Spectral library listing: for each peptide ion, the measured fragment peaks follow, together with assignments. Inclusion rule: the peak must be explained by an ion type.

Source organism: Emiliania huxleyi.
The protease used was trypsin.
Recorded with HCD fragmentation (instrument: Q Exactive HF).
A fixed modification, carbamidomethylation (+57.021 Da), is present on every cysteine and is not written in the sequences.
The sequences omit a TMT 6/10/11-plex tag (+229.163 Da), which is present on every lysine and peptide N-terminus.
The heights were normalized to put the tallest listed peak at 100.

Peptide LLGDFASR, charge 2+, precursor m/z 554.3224
112.087 6 imm. R-NH3
120.081 34 imm. F
157.109 2 y1-H2O
158.093 17 y1-NH3
175.119 36 y1
230.170 100 cleaved tag
245.124 7 y2-NH3
262.151 2 y2
286.140 3 int. LGD
315.260 12 a1
316.162 2 y3-NH3
333.188 2 y3
343.254 17 b1
456.339 8 b2
462.245 3 y4-H2O
463.231 2 y4-NH3
480.257 25 y4
513.360 4 b3
628.387 29 b4
765.389 3 y7
775.455 4 b5
846.493 3 b6
ID confidence: 0.99

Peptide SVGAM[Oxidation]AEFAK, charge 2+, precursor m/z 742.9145
120.081 2 imm. F
230.171 100 cleaved tag
289.208 17 a1
317.202 36 b1
376.276 34 y1
388.276 22 a2
398.260 4 b2-H2O
416.271 15 b2
429.303 1 y2-H2O
445.298 1 a3
447.313 15 y2
473.293 19 b3
516.335 7 a4
544.330 17 b4
594.382 16 y3
627.367 10 b5-CH4SO
698.404 5 b6-CH4SO
710.914 34 prec-CH4SO++
723.425 4 y4
794.461 7 y5
827.448 8 b7-CH4SO
877.498 7 y6-CH4SO
948.535 3 y7-CH4SO
974.517 7 b8-CH4SO
1005.558 10 y8-CH4SO
1045.554 3 b9-CH4SO
1104.625 4 y9-CH4SO
ID confidence: 0.99

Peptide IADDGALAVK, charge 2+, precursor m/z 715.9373
230.171 100 cleaved tag
242.150 1 int. GAL
244.093 2 int. DGA
313.187 1 int. GALA
315.260 14 a1
343.255 20 b1
359.249 1 y1-NH3
376.276 28 y1
386.297 2 a2
414.292 7 b2
475.345 8 y2
528.371 2 y3-H2O
529.319 12 b3
546.382 5 y3
616.351 3 a4
644.346 11 b4
659.466 3 y4
701.367 3 b5
744.409 2 a6
772.405 5 b6
787.525 5 y6
857.493 1 a7
885.489 4 b7
902.551 3 y7
956.525 5 b8
1055.595 2 b9
1088.615 2 y9
ID confidence: 0.99

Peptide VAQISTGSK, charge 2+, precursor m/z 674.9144
230.170 100 cleaved tag
301.244 12 a1
329.239 13 b1
372.281 2 a2
376.276 16 y1
400.276 10 b2
463.308 2 y2
500.340 2 a3
520.330 4 y3
528.335 10 b3
613.423 2 a4
621.378 2 y4
641.418 3 b4
708.409 6 y5
728.451 1 b5
821.492 2 y6
949.549 1 y7
1020.589 3 y8
ID confidence: 0.99